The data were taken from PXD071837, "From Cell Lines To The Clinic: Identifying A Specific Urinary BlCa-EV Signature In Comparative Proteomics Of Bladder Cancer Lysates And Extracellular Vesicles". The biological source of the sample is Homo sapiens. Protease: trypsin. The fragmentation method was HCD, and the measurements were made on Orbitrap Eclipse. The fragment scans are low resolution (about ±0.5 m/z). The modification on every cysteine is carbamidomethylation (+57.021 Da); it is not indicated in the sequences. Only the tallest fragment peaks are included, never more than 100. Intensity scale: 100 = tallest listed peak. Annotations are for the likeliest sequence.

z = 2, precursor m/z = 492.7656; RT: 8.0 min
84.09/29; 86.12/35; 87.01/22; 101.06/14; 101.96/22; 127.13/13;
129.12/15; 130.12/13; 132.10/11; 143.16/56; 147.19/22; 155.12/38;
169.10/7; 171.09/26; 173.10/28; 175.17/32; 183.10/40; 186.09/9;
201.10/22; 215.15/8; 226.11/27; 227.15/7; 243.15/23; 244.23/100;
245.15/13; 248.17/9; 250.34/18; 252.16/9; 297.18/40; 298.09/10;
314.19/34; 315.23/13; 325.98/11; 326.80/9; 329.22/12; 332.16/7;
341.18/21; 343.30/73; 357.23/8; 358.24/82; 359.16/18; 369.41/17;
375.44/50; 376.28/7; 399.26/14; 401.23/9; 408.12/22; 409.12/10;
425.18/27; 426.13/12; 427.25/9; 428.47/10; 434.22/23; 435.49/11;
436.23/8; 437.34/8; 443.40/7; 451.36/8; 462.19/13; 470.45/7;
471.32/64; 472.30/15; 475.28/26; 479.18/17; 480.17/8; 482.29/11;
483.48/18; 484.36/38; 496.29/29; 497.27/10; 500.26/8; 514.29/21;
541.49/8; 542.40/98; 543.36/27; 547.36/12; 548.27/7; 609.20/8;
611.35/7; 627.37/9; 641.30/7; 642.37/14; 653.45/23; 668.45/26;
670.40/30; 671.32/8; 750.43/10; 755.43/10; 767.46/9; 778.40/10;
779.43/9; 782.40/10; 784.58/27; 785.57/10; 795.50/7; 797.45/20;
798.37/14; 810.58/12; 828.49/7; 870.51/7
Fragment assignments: 147.19 = y1 | 244.23 = y2 | 435.49 = y7++ | 471.32 = b4 | 627.37 = b5 | 341.18 = b3-NH3 | 443.40 = a4 | 314.19 = y5++ or b5++ | 358.24 = b3 or y3 | 86.12 = L/I immonium | 472.30 = b4 13C
Assignment: DQNLRNPK 95%
Modified residues: none; Explained intensity: 20%; Bond coverage: 5 of 7; From protein: Transcription factor HES-7 (HES7, Q9BYE0); Taxon: Homo sapiens; Observed mass: 983.517 Da